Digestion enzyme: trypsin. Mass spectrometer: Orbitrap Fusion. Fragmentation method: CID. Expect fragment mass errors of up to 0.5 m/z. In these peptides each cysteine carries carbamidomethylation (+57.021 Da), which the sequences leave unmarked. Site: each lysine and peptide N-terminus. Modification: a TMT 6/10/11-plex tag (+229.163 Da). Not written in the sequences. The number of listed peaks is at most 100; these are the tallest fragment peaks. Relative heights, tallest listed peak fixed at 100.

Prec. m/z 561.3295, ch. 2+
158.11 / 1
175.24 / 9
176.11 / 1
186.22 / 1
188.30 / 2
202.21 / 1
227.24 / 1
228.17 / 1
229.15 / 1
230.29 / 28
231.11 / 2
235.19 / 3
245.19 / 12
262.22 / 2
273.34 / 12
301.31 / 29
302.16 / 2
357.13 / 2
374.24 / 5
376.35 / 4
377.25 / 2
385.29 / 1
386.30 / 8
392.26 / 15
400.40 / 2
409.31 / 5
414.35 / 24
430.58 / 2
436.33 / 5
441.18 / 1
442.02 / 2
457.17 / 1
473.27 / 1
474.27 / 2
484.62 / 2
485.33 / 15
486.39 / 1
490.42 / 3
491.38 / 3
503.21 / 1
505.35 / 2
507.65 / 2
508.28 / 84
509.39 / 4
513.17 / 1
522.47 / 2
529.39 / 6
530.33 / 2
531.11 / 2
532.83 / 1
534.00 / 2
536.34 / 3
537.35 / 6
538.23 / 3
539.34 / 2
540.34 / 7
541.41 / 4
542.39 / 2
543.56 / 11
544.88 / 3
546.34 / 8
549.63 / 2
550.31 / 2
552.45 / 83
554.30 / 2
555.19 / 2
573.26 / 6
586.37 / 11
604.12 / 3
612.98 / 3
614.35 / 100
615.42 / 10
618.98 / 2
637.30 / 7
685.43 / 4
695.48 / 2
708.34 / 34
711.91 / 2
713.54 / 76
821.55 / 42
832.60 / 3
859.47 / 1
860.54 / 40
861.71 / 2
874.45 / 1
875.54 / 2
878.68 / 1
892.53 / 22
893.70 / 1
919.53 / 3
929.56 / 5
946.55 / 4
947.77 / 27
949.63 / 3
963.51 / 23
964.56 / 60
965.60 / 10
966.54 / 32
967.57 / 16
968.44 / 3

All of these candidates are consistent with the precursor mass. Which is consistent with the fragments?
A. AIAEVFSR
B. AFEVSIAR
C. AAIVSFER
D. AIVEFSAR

Pick A, AIAEVFSR.

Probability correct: 99%
Matched peaks:
175.24 y1
262.22 y2
409.31 y3
508.28 y4
637.30 y5
708.34 y6
821.55 y7
301.31 b1
414.35 b2
485.33 b3
614.35 b4
713.54 b5
860.54 b6
947.77 b7
245.19 y2-NH3
392.26 y3-NH3
490.42 y4-H2O
491.38 y4-NH3
929.56 b7-H2O
273.34 a1
386.30 a2
586.37 a4
832.60 a6
552.45 precursor-H2O^2
486.39 b3 iso1
509.39 y4 iso1
615.42 b4 iso1
861.71 b6 iso1